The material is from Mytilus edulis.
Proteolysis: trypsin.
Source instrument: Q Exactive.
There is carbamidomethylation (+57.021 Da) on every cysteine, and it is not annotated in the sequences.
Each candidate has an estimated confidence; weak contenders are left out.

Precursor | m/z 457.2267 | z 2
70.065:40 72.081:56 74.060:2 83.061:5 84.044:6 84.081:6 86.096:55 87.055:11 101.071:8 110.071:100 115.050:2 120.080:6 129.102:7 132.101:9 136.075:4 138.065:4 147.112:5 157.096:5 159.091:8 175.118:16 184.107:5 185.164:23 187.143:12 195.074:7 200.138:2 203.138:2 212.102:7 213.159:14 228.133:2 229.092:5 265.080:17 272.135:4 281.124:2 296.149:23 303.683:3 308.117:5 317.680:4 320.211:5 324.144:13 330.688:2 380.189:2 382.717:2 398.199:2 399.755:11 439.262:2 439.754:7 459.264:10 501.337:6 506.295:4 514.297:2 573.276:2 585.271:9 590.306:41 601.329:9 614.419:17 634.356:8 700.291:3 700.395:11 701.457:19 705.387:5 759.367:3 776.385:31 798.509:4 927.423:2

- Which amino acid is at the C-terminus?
  Arginine (R).

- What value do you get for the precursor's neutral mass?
  The m/z less the proton mass (1.00728), all multiplied by 2, is 912.439 Da.

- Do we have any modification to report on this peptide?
  No.

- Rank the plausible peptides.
  HWMGLNR
Estimated confidence: confident

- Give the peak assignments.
  175.118 is y1 | 459.264 is y4 | 590.306 is y5 | 776.385 is y6 | 324.144 is b2 | 272.135 is y2-NH3 | 573.276 is y5-NH3 | 296.149 is a2 | 200.138 is int(LN-CO) | 228.133 is int(LN) | 86.096 is immonium L/I | 87.055 is immonium N | 110.071 is immonium H | 159.091 is immonium W

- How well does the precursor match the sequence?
  The calculated m/z equals 457.2267; accordingly, the error equals 0.0 ppm.